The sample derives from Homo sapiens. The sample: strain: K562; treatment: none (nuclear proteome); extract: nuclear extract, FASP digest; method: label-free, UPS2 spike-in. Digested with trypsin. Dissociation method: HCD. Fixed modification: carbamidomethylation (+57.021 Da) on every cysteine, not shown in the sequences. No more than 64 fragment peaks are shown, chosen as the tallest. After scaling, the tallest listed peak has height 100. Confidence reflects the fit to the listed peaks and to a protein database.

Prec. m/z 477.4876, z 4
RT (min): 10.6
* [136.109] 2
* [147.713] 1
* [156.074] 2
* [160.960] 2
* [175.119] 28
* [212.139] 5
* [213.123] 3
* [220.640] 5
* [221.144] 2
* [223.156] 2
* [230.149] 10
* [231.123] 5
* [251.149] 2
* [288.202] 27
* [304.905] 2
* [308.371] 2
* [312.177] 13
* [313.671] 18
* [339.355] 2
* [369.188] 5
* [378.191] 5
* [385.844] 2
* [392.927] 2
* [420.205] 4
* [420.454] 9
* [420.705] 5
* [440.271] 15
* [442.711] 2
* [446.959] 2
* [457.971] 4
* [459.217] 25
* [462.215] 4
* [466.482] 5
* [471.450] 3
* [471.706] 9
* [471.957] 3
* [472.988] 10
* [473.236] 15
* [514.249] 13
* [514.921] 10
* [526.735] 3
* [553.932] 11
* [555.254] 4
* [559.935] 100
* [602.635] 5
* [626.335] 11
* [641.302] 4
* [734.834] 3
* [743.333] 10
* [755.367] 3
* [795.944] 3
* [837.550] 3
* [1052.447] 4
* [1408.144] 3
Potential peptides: {"TKHLREEEEEGEKHR": "99%"}
PTMs: none
Formula: C78H127N27O29
Theoretical neutral mass: 1905.9293 Da
Intensity explained: 61%
Protein match: Coiled-coil domain-containing protein 12 (CCDC12, Q8WUD4)
Residues: 41-55
Peaks accounted for: 175.119 y1; 312.177 y2; 440.271 y3; 220.640 y3²⁺; 626.335 y5; 313.671 y5²⁺; 378.191 y6²⁺; 442.711 y7²⁺; 514.249 y12³⁺; 559.935 y13³⁺; 420.205 y13⁴⁺; 602.635 y14³⁺; 230.149 b2; 641.302 b10²⁺; 369.188 y6-H2O²⁺; 212.139 b2-H2O; 213.123 b2-NH3; 472.988 p-H2O⁴⁺; 473.236 p-NH3⁴⁺; 223.156 int HL-CO; 251.149 int HL; 221.144 y3²⁺+i